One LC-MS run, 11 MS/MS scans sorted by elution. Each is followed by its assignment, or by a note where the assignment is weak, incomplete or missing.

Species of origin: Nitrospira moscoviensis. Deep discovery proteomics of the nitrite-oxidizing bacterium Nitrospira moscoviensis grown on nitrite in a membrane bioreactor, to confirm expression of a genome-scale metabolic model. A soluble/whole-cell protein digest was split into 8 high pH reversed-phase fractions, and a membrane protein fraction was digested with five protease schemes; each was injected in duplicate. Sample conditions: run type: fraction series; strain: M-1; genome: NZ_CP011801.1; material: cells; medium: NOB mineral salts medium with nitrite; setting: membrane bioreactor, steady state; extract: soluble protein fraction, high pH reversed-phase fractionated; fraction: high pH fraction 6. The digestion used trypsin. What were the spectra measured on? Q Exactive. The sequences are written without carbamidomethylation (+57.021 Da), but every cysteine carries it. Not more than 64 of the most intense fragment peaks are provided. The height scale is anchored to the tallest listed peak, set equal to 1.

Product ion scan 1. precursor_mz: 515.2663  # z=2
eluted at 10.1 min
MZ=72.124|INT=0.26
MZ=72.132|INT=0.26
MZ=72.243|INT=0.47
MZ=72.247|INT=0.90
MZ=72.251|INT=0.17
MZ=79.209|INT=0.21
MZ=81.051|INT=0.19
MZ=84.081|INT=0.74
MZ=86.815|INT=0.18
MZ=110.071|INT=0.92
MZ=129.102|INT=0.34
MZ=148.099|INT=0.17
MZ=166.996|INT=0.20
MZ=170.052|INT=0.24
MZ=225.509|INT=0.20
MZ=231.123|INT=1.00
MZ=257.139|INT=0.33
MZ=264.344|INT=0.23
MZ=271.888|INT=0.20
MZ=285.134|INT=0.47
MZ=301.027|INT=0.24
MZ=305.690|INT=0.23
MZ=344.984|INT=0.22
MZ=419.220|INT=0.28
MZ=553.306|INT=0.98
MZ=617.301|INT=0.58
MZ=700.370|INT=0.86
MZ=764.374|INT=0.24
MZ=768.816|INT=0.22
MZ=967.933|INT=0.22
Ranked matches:
* KHFPM(+15.99)TPR, 90%
Formula: C46H72N14O11S
Monoisotopic mass: 1028.5226 Da
Precursor error: -4.4 ppm
Protein match: S-adenosylmethionine synthase (metK, A0A0K2G880)
Order not shown by the fragments: K1-H2, P4-R8
Ions assigned: 84.08 (Imm-K-NH3), 110.07 (Imm-H), 553.31 (y5-CH4SO), 617.30 (y5), 764.37 (y6)

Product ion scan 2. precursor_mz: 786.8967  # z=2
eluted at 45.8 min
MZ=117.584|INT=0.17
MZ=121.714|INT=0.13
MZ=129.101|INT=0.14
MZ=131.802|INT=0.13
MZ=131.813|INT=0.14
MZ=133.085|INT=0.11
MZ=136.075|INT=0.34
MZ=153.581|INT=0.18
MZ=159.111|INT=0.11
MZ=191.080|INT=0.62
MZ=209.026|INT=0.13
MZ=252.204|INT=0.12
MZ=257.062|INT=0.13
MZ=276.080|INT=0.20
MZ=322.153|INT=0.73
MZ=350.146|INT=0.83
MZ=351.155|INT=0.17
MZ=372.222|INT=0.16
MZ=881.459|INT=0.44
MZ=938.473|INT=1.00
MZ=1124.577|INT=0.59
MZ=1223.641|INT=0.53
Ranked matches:
* YWVSVGPSQVHASR, 90%
Formula: C71H105N21O20
Monoisotopic mass: 1571.7845 Da
Precursor error: -3.6 ppm
Protein match: DUF3422 domain-containing protein (NITMOv2_3590, A0A0K2GH96)
Order not shown by the fragments: Y1-W2, S4-V5, P7-R14
Ions assigned: 136.08 (Imm-Y), 322.15 (a2), 350.15 (b2), 881.46 (y8), 938.47 (y9), 1124.58 (y11), 1223.64 (y12)

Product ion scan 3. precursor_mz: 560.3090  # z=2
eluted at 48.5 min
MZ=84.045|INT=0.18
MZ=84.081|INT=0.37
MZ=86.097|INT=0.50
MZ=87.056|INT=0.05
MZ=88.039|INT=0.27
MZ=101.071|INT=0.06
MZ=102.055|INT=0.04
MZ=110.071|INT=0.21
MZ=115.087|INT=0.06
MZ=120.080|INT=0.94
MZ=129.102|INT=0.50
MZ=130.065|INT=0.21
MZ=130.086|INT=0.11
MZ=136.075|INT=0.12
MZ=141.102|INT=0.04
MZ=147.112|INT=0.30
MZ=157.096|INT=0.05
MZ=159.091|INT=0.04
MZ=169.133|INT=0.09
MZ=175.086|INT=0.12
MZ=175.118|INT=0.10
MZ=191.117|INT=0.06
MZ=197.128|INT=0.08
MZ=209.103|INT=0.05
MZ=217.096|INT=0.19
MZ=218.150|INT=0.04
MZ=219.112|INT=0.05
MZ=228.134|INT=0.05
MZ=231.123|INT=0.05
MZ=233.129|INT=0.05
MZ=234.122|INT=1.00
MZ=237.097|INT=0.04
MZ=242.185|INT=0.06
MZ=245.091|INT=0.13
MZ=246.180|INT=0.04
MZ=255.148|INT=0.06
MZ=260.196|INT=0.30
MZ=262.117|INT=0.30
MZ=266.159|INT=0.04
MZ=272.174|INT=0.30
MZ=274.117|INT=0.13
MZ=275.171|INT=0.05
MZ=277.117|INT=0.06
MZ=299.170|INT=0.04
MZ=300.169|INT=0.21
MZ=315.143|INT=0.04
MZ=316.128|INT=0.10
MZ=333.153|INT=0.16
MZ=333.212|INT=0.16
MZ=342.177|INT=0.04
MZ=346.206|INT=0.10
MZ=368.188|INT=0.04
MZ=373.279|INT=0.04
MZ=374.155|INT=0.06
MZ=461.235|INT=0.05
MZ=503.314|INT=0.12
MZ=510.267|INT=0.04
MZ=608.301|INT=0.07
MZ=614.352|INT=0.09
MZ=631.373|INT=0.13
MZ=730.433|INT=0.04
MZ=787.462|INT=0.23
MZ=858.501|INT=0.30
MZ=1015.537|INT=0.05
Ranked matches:
* NFAGVQGLSVK, 99%
Formula: C50H82N14O15
Monoisotopic mass: 1118.6084 Da
Precursor error: -4.4 ppm
Protein match: Alginate export domain-containing protein (NITMOv2_4425, A0A0K2GIM6)
Order not shown by the fragments: N1-F2, G4-V5, G7-L8
Ions assigned: 84.05 (Imm-Q-NH3), 84.08 (Imm-K-NH3), 86.10 (Imm-L/I), 87.06 (a1), 101.07 (Imm-Q), 120.08 (Imm-F), 129.10 (y1-H2O), 130.09 (y1-NH3), 147.11 (y1), 157.10 (internal GV), 191.12 (internal FA-CO), 219.11 (internal FA), 228.13 (internal VQ), 234.12 (a2), 245.09 (b2-NH3), 246.18 (y2), 262.12 (b2), 299.17 (internal QGL), 315.14 (b3-H2O), 316.13 (b3-NH3), 333.15 (b3), 333.21 (y3), 342.18 (internal GVQG), 503.31 (y5), 614.35 (y6-NH3), 631.37 (y6), 787.46 (y8), 858.50 (y9)

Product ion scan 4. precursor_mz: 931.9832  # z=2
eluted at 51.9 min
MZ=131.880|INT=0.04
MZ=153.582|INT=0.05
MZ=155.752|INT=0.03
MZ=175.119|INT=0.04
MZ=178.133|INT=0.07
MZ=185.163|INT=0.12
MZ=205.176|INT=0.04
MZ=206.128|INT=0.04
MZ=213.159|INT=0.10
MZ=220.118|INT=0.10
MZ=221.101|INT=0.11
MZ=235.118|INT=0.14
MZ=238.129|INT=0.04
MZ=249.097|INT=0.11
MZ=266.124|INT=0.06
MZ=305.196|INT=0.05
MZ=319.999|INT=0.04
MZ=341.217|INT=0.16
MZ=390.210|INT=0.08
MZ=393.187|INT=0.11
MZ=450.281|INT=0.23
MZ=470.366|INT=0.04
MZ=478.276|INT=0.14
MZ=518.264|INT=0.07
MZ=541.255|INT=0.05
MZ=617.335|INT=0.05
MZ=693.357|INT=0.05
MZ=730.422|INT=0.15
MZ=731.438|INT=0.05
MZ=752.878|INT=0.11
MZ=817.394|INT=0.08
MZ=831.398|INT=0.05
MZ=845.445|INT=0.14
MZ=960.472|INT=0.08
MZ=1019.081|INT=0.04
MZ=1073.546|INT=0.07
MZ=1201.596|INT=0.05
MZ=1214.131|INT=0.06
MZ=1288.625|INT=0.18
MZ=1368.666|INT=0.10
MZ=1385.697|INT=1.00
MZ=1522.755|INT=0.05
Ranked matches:
* LVQHPSQLDDIVQAGSR, 99%
Formula: C79H131N25O27
Monoisotopic mass: 1861.9646 Da
Precursor error: -6.9 ppm
Protein match: Tryptophan--tRNA ligase (trpS, A0A0K2GHJ2)
Order not shown by the fragments: L1-V2, P5-Q7, A14-S16
Ions assigned: 175.12 (y1), 185.16 (a2), 213.16 (b2), 235.12 (internal HP), 238.13 (internal QH-CO), 266.12 (internal QH), 341.22 (b3), 390.21 (y4), 450.28 (a4), 478.28 (b4), 518.26 (y5), 617.34 (y6), 693.36 (y13++), 730.42 (y7), 752.88 (y14-H2O++), 817.39 (y15-NH3++), 845.45 (y8), 960.47 (y9), 1073.55 (y10), 1368.67 (y13-NH3), 1385.70 (y13), 1522.76 (y14)

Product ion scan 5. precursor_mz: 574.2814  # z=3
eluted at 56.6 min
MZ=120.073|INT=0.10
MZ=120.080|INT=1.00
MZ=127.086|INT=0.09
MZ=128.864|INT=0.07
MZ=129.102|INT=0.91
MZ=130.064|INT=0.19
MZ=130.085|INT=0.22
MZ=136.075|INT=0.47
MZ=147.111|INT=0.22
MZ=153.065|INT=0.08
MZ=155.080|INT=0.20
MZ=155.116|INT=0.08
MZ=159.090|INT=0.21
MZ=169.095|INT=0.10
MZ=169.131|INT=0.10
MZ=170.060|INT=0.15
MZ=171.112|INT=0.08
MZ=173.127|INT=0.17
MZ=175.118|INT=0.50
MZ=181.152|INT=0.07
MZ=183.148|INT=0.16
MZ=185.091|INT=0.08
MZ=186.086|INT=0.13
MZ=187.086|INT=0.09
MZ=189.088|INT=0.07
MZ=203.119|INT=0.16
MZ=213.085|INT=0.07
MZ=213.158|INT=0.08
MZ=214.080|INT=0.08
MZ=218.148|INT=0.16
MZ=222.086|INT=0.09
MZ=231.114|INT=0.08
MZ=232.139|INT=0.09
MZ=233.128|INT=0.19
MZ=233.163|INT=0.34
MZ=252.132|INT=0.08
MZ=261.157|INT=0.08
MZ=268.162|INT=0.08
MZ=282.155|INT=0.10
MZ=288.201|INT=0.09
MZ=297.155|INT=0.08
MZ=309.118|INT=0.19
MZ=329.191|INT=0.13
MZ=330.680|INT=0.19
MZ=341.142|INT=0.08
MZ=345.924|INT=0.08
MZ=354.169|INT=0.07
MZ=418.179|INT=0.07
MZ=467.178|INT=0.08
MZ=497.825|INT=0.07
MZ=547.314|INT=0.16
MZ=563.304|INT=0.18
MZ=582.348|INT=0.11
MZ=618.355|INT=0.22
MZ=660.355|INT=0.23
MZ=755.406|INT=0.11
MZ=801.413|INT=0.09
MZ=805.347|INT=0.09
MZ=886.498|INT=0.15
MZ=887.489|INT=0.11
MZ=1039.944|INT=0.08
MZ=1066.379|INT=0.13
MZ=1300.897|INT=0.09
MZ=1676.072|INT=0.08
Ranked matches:
* MVMM(+15.99)LPDGAVPPHPGR, 55%
* MVM(+15.99)MLPDGAVPPHPGR, 35%
Positional isomers that this scan does not fully resolve.
Protein match: Histidine--tRNA ligase (hisS, A0A0K2GJW2)
Ions assigned (top candidate): 175.12 (y1), 203.12 (a2), 231.11 (b2), 232.14 (y2), 282.16 (y5++), 329.19 (y3), 330.68 (y6++), 563.30 (y5), 660.36 (y6), 887.49 (y9)

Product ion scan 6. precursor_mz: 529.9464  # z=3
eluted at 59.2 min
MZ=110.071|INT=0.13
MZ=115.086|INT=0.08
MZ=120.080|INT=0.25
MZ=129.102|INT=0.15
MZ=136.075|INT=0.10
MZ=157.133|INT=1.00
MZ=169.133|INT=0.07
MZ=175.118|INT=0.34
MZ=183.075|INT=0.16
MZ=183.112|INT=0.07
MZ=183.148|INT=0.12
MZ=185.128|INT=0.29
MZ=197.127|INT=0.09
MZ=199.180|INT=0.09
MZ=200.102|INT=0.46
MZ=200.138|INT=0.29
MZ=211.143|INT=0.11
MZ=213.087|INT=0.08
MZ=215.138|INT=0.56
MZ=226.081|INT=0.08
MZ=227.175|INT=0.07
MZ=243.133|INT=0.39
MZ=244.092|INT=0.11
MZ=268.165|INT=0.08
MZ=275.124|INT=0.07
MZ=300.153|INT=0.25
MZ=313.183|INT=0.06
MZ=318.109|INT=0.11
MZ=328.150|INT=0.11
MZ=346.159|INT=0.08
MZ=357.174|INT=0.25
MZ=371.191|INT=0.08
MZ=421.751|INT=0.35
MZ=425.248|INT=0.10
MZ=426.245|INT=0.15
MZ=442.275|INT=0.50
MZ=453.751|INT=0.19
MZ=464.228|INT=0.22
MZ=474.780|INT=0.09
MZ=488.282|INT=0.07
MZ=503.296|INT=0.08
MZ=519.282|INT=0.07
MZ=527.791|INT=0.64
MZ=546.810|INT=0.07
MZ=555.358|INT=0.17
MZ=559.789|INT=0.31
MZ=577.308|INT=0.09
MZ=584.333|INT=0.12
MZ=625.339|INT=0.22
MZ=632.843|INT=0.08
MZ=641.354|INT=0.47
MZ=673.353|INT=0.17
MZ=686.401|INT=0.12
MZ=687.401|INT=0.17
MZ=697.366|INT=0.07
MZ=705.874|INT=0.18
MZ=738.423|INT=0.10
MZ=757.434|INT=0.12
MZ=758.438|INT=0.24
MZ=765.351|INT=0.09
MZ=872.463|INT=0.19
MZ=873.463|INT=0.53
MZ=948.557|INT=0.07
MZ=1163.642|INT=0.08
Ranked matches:
* LENIPDFIRPM(+15.99)AR, 90%
Formula: C70H114N20O20S
Monoisotopic mass: 1586.8239 Da
Precursor error: -4.1 ppm
Protein match: Light-independent protochlorophyllide reductase subunit B-like C-terminal domain-containing protein (NITMOv2_0340, A0A0K2G743)
Order not shown by the fragments: L1-E2, P5-D6, F7-A12
Ions assigned: 120.08 (Imm-F), 175.12 (y1), 215.14 (a2), 243.13 (b2), 357.17 (b3), 421.75 (y7-CH4SO++), 426.25 (y4-CH4SO), 453.75 (y7++), 527.79 (y9-CH4SO++), 559.79 (y9++), 641.35 (y11-CH4SO++), 673.35 (y11++)
Likely also present: AIDAMIPIGR, charge 2, m/z 528.79; its peaks: 185.13 (b2), 300.15 (b3), 371.19 (b4), 442.28 (y4), 555.36 (y5), 686.40 (y6), 757.43 (y7), 872.46 (y8)

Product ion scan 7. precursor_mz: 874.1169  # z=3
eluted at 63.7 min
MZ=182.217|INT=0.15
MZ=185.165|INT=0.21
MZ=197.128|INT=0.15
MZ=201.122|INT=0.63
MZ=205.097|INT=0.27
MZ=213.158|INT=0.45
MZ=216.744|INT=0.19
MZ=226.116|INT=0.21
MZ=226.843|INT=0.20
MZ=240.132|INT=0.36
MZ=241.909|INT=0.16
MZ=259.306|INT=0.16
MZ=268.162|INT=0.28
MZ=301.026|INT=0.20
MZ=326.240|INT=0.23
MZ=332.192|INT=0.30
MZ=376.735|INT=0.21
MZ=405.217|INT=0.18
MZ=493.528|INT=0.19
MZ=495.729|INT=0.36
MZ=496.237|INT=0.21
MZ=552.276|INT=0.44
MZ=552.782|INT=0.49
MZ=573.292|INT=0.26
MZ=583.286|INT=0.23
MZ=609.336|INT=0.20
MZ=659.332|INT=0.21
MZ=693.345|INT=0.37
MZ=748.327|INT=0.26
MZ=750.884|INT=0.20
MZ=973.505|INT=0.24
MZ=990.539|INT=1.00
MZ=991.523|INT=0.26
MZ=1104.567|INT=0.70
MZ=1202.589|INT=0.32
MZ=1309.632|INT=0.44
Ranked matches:
* DLSASHHIELVNSLNPYRIEGQK, 90%
Formula: C114H182N34O37
Monoisotopic mass: 2619.3405 Da
Precursor error: -4.4 ppm
Protein match: Threonine synthase (thrC, A0A0K2GIS5)
Order not shown by the fragments: D1-H7, I8-E9, V11-S13, P16-E20, G21-K23
Ions assigned: 185.17 (internal LV-CO), 201.12 (a2), 213.16 (internal LV), 332.19 (y3), 495.73 (b9++), 552.28 (b10++), 552.78 (b10++ isotope), 609.34 (y10++), 693.35 (b13-H2O++), 748.33 (b7), 750.88 (y13-NH3++), 973.51 (y8-NH3), 990.54 (y8), 1104.57 (y9)

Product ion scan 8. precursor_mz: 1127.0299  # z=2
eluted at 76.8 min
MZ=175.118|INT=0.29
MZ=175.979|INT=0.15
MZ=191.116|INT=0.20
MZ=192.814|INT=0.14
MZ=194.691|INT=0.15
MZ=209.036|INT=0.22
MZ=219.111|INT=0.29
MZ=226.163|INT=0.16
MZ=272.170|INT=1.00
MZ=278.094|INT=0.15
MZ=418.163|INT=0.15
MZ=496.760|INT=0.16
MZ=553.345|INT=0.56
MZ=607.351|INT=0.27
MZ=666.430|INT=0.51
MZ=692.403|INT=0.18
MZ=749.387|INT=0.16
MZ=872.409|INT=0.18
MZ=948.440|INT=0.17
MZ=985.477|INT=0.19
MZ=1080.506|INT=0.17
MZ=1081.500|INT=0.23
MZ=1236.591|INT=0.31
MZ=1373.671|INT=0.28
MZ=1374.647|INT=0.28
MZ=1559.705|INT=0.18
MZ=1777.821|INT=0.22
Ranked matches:
* GAVFTFAADHGVAMEGVSAYPR, 90%
Formula: C101H149N27O30S
Monoisotopic mass: 2252.0684 Da
Precursor error: -10.3 ppm
Protein match: Nicotinate-nucleotide--dimethylbenzimidazole phosphoribosyltransferase (cobT, A0A0K2GCC8)
Order not shown by the fragments: G1-T5, F6-A7, A8-D9, G11-V12, A13-E15, G16-Y20
Ions assigned: 175.12 (y1), 272.17 (y2), 749.39 (y7), 1080.51 (y10), 1236.59 (y12), 1373.67 (y13), 1559.71 (y15), 1777.82 (y17)

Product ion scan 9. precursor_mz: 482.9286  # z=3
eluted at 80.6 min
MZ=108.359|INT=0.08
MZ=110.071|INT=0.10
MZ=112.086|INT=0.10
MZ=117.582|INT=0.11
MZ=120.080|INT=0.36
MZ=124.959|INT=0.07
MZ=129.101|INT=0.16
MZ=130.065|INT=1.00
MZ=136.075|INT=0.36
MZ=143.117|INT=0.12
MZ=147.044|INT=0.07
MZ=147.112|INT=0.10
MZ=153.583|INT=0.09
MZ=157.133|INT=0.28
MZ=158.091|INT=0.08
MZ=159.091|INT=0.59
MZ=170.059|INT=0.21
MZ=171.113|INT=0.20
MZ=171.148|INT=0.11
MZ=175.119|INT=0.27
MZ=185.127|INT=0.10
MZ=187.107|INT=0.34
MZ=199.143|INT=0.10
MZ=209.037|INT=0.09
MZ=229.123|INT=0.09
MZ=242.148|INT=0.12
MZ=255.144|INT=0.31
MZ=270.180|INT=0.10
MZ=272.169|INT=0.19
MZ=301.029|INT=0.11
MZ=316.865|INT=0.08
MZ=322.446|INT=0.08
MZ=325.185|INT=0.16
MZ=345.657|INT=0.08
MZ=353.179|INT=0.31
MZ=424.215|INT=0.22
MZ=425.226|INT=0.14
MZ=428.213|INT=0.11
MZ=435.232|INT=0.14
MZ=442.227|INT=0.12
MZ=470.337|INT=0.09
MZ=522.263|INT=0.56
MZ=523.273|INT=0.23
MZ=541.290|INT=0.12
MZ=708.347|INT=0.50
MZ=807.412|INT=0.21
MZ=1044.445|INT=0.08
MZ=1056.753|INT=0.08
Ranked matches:
* EAGLAVVVWSYPR, 99%
Formula: C68H103N17O18
Monoisotopic mass: 1445.7667 Da
Precursor error: -1.9 ppm
Protein match: fructose-bisphosphate aldolase (fbaB, A0A0K2GFX6)
Order not shown by the fragments: E1-A5
Ions assigned: 112.09 (Imm-R-NH3), 136.08 (Imm-Y), 143.12 (internal GL-CO), 157.13 (internal LA-CO), 158.09 (y1-NH3), 159.09 (Imm-W), 171.11 (internal GL), 171.15 (internal VV-CO), 175.12 (y1), 185.13 (internal LA), 199.14 (internal VV), 242.15 (internal AGL), 255.14 (y2-NH3), 270.18 (internal AVV), 272.17 (y2), 353.18 (b4-H2O), 424.22 (b5-H2O), 435.23 (y3), 442.23 (b5), 522.26 (y4), 541.29 (b6), 708.35 (y5), 807.41 (y6)

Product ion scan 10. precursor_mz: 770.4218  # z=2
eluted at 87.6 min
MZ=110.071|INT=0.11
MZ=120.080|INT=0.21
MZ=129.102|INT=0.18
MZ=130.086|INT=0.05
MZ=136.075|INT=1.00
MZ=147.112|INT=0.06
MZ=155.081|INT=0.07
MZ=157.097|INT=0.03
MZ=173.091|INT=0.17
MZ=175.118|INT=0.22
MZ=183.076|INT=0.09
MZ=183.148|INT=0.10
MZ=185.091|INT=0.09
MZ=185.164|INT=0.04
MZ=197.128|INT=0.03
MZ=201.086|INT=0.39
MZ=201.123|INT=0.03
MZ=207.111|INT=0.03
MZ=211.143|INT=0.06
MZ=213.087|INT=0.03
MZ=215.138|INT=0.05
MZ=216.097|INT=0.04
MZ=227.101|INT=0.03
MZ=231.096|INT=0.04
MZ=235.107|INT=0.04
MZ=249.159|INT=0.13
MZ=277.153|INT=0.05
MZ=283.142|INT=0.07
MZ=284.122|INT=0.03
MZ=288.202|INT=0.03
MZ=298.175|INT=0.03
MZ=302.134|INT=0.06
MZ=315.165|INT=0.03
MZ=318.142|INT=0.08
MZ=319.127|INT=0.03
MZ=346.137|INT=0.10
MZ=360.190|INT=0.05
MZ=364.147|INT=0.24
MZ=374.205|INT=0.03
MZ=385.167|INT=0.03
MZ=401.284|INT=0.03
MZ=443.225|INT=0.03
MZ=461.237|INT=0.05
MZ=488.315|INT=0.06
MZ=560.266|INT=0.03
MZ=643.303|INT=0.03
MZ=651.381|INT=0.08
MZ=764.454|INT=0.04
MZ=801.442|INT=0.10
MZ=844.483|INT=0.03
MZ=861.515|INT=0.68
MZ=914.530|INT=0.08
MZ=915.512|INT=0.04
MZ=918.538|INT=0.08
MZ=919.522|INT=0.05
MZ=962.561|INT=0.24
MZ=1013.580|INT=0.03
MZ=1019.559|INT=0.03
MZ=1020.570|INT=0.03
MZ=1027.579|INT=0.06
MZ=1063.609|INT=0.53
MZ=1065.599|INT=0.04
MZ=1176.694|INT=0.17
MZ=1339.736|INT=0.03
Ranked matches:
* EAYLTTPIYSLIR, 99%
Formula: C72H114N16O21
Monoisotopic mass: 1538.8344 Da
Precursor error: -3.5 ppm
Protein match: Uncharacterized protein (NITMOv2_4828, A0A0K2GJT0)
Order not shown by the fragments: E1-A2
Ions assigned: 136.08 (Imm-Y), 173.09 (a2), 175.12 (y1), 183.08 (b2-H2O), 183.15 (internal PI-CO), 197.13 (internal LT-H2O), 201.09 (b2), 201.12 (internal SL), 207.11 (internal AY-CO), 211.14 (internal PI), 215.14 (internal LT), 235.11 (internal AY), 249.16 (internal YL-CO), 277.15 (internal YL), 288.20 (y2), 346.14 (b3-H2O), 364.15 (b3), 374.21 (internal PIY), 401.28 (y3), 461.24 (internal PIYS), 488.32 (y4), 560.27 (b5-H2O), 651.38 (y5), 764.45 (y6), 844.48 (y7-NH3), 861.52 (y7), 962.56 (y8), 1063.61 (y9), 1176.69 (y10)

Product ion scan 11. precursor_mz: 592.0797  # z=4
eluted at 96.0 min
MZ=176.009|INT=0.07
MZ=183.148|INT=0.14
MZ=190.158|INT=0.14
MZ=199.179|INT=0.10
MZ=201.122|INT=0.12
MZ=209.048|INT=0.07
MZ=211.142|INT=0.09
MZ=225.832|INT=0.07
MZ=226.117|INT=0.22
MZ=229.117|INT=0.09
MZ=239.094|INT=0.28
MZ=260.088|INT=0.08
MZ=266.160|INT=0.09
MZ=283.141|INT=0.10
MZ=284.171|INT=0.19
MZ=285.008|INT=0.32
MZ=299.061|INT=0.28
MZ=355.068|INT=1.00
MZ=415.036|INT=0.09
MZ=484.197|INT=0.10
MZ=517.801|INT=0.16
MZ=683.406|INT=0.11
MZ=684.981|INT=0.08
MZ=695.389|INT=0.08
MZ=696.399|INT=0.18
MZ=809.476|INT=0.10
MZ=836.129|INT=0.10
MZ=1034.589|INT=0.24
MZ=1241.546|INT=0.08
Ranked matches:
* VKDLVQLLDGSYPQIGELIHK, 90%
Formula: C108H177N27O32
Monoisotopic mass: 2364.3053 Da
Precursor error: -6.6 ppm
Protein match: Molybdopterin synthase catalytic subunit (NITMOv2_1438, A0A0K2GA93)
Order not shown by the fragments: V1-Q6, L7-Y12, P13-Q14, G16-I19, H20-K21
Ions assigned: 211.14 (b2-NH3), 260.09 (internal DGS), 266.16 (y2-H2O), 284.17 (y2), 517.80 (y9++), 683.41 (b6), 696.40 (y6), 809.48 (y7), 1034.59 (y9)